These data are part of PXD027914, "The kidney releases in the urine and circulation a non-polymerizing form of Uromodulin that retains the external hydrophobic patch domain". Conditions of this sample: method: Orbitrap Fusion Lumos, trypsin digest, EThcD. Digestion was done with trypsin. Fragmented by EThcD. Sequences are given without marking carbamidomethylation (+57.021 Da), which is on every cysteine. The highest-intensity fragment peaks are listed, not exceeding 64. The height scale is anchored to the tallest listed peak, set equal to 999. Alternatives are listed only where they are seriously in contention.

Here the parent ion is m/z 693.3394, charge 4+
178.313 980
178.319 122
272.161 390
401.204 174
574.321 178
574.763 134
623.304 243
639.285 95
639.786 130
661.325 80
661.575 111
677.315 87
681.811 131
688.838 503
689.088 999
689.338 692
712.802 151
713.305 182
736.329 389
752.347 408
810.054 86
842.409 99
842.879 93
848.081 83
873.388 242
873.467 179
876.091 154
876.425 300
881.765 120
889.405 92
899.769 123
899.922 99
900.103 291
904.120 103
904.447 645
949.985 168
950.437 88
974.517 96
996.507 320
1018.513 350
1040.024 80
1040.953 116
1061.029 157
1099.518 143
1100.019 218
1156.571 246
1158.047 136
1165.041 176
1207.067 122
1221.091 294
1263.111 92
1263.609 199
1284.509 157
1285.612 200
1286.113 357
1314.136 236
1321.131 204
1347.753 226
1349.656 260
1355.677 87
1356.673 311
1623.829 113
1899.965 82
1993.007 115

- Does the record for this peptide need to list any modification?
  Affirmative: oxidation on M14 and oxidation on M16.

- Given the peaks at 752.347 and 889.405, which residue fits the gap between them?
  Measured gap 137.058 versus residue mass 137.059: a match to histidine (H).

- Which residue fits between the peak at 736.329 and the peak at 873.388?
  The gap equals 137.059 and corresponds to histidine (H), which has a residue mass of 137.059.

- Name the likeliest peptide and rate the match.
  {"GATIVDALDTLFIM(ox)EM(ox)KHEFEEAK": "99%"}

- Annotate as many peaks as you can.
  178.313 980 unknown
178.319 122 unknown
272.161 390 unknown
401.204 174 internal ALDT
574.321 178 c6
574.763 134 z9++
623.304 243 y5
639.285 95 z10++
639.786 130 z10++ iso1
661.325 80 y22++++
661.575 111 y22++++ iso1
677.315 87 y16+++
681.811 131 unknown
688.838 503 p-H2O++++
689.088 999 p-NH3++++
689.338 692 p-NH3++++ iso1
712.802 151 z11++
713.305 182 z11++ iso1
736.329 389 z6
752.347 408 y6
810.054 86 y20+++
842.409 99 z21+++
842.879 93 z13++
848.081 83 unknown
873.388 242 z7
873.467 179 c9
876.091 154 z22+++
876.425 300 z22+++ iso1
881.765 120 unknown
889.405 92 y7
899.769 123 z23+++
899.922 99 unknown
900.103 291 z23+++ iso1
904.120 103 unknown
904.447 645 unknown
949.985 168 c17++
950.437 88 unknown
974.517 96 c10
996.507 320 unknown
1018.513 350 c18++
1040.024 80 unknown
1040.953 116 unknown
1061.029 157 unknown
1099.518 143 z18++
1100.019 218 z18++ iso1
1156.571 246 c20++
1158.047 136 unknown
1165.041 176 y19++
1207.067 122 unknown
1221.091 294 c21++
1263.111 92 z21++
1263.609 199 z21++ iso1
1284.509 157 unknown
1285.612 200 c22++
1286.113 357 c22++ iso1
1314.136 236 unknown
1321.131 204 c23++
1347.753 226 c13
1349.656 260 unknown
1355.677 87 unknown
1356.673 311 unknown
1623.829 113 c15
1899.965 82 unknown
1993.007 115 unknown